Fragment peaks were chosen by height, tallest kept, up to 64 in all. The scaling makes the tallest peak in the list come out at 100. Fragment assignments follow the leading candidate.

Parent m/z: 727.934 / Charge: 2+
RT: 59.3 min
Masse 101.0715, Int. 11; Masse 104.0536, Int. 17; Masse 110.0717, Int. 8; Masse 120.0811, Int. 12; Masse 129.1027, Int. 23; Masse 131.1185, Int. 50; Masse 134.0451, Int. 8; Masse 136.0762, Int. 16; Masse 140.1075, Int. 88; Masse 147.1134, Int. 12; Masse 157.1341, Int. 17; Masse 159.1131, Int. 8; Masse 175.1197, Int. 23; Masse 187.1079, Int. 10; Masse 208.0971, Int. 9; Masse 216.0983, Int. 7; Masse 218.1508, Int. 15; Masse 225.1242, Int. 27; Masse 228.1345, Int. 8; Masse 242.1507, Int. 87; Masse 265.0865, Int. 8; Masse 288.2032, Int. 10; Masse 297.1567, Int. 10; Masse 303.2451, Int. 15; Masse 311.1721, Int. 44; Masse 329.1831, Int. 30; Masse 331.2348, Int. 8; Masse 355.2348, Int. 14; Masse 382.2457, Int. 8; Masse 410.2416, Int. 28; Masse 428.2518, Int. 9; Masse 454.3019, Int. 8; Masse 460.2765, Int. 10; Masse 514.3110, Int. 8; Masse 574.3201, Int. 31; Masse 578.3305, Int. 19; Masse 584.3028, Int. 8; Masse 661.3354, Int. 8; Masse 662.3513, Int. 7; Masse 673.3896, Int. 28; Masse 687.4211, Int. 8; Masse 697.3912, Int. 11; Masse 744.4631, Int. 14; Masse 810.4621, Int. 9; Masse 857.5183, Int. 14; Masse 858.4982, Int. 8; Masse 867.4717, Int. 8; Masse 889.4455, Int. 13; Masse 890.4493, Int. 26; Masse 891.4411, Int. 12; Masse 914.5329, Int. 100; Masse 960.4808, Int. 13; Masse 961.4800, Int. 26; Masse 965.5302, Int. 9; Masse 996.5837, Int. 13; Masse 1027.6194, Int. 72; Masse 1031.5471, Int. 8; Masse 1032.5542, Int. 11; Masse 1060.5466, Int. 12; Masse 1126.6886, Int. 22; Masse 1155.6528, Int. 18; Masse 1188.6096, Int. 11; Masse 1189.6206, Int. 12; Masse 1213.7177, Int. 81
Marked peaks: 914.5329 = y8; 242.1507 = b2; 1213.7177 = y11; 1027.6194 = y9; 311.1721 = b3-H2O; 574.3201 = y5; 329.1831 = b3; 410.2416 = b4-H2O; 673.3896 = y6; 225.1242 = b2-NH3; 129.1027 = y1-H2O; 1126.6886 = y10; 218.1508 = y2; 857.5183 = y7; 355.2348 = int. LGK[Propionyl]; 147.1134 = y1; 101.0715 = imm(Q); 187.1079 = int. SV; 460.2765 = y4; 428.2518 = b4; 514.3110 = y9 2+; 331.2348 = y3; 454.3019 = int. VLGK[Propionyl]; 159.1131 = int. SV-CO; 216.0983 = int. QS
Peptide candidates:
1. LQSVLGK[Propionyl]VNEIAK (fairly high, 90%)
Calculated monoisotopic mass: 1453.8504 Da; Matched intensity: 55%; Cleavages seen: 11 of 12; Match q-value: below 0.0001; From protein: Dynactin subunit 2 (DCTN2, Q13561); Position in protein: 283-295; Precursor neutral mass: 1453.853 Da

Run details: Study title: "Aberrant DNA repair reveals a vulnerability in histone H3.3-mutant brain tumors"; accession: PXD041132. Organism of origin: Homo sapiens. Recorded for this sample: strain: U2OS; material: cells (histone gel bands from total extract). Enzyme used for proteolysis: trypsin. Acquired on Q Exactive HF with HCD.